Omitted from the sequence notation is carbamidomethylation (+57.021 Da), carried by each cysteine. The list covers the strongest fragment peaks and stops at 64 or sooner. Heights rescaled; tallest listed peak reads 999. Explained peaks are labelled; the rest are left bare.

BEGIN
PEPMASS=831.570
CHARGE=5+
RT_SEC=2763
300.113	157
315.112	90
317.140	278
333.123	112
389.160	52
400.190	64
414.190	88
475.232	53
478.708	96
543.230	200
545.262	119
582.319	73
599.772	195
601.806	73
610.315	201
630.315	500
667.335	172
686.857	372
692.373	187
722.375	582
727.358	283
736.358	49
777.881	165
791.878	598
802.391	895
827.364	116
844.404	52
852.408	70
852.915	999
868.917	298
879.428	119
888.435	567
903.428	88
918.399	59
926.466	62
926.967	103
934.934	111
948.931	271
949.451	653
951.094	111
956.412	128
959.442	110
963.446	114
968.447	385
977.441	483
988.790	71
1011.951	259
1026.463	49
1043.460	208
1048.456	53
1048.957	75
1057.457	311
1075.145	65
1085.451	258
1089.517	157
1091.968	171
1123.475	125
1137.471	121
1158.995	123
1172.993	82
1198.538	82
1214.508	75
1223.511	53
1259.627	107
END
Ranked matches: unknown

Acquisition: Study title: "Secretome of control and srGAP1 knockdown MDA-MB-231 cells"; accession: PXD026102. Organism(s): Homo sapiens. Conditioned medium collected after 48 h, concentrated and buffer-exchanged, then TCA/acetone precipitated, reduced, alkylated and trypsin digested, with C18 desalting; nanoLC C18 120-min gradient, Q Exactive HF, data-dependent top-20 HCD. Experimental condition: strain: MDA-MB-231; material: conditioned medium (secretome); health: breast cancer; time: 48 h conditioning. The digestion used trypsin. Spectrometer: Q Exactive HF.